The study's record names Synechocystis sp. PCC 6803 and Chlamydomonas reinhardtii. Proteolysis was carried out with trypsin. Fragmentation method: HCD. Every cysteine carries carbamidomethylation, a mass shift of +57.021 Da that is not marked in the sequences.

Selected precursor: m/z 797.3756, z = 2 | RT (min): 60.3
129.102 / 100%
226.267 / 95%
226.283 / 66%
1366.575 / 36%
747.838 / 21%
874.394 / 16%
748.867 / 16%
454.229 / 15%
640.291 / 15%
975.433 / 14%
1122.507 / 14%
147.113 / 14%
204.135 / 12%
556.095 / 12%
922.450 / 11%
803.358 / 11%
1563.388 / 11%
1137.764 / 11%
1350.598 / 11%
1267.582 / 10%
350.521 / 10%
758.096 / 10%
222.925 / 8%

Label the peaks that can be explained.
129.102 (y1-H2O), 147.113 (y1), 204.135 (y2), 454.229 (y4), 640.291 (y6), 747.838 (y13(2+)), 803.358 (y7), 874.394 (y8), 975.433 (y9), 1122.507 (y10), 1366.575 (y12)

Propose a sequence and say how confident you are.
VKDEFTAYADSYGK
Match confidence: high, 99%

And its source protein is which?
Methyltransferase (CHLRE_12g500500v5, A0A2K3D3B1, Chlamydomonas reinhardtii), residues 70 to 83.

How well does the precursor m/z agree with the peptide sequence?
Theoretical m/z = 797.3752, thus error = +0.5 ppm.

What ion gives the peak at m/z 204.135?
It is y2 at m/z 204.135: the last 2 residues (GK), charge 1+.

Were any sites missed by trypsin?
1, namely after K2.